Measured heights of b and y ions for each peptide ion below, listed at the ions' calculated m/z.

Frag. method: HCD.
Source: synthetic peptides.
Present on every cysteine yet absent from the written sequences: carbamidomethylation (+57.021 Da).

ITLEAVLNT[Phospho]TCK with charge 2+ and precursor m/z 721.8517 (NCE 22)
{147.113, 17} <y(1)>;
{215.139, 33} <b(2)>;
{307.143, 23} <y(2)>;
{457.266, 27} <b(4)>;
{528.303, 31} <b(5)>;
{558.244, 9} <y(9)^2>;
{589.205, 10} <y(4)>;
{614.786, 54} <y(10)^2>;
{627.371, 64} <b(6)>;
{665.310, 46} <y(11)^2>;
{703.248, 65} <y(5)>;
{740.455, 18} <b(7)>;
{816.332, 100} <y(6)>;
{915.401, 60} <y(7)>;
{986.438, 78} <y(8)>;
{1115.480, 47} <y(9)>;
{1228.564, 43} <y(10)>;
{1296.591, 20} <b(11)>

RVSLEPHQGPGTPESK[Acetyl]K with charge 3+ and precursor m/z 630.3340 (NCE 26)
{410.227, 2} <b(7)^2>;
{474.257, 5} <b(8)^2>;
{502.767, 3} <b(9)^2>;
{585.336, 6} <b(5)>;
{630.346, 100} <y(5)>;
{652.833, 9} <y(12)^2>;
{743.376, 1} <b(14)^2>;
{819.447, 2} <b(7)>;
{885.468, 2} <y(8)>;
{942.489, 3} <y(9)>

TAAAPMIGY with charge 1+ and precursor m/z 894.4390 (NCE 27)
{173.092, 3} <b(2)>;
{182.081, 2} <y(1)>;
{239.103, 2} <y(2)>;
{244.129, 15} <b(3)>;
{315.166, 14} <b(4)>;
{352.187, 17} <y(3)>;
{412.219, 7} <b(5)>;
{483.227, 3} <y(4)>;
{543.260, 18} <b(6)>;
{580.280, 100} <y(5)>;
{651.317, 12} <y(6)>;
{656.344, 17} <b(7)>;
{713.365, 4} <b(8)>

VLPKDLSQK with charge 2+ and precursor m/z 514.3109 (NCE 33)
{147.113, 9} <y(1)>;
{213.160, 12} <b(2)>;
{275.171, 2} <y(2)>;
{359.708, 3} <y(6)^2>;
{362.203, 6} <y(3)>;
{408.235, 100} <y(7)^2>;
{464.777, 10} <y(8)^2>;
{475.287, 8} <y(4)>;
{590.314, 21} <y(5)>;
{718.409, 15} <y(6)>;
{815.462, 68} <y(7)>;
{928.546, 1} <y(8)>

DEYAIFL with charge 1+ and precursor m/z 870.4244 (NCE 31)
{245.077, 41} <b(2)>;
{279.170, 12} <y(2)>;
{392.254, 1} <y(3)>;
{408.140, 100} <b(3)>;
{479.177, 83} <b(4)>;
{592.261, 6} <b(5)>

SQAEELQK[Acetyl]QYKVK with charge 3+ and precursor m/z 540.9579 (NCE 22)
{216.098, 17} <b(2)>;
{287.135, 2} <b(3)>;
{538.827, 2} <y(8)^2>;
{603.348, 3} <y(9)^2>;
{667.869, 13} <y(10)^2>;
{703.388, 100} <y(11)^2>;
{767.417, 1} <y(12)^2>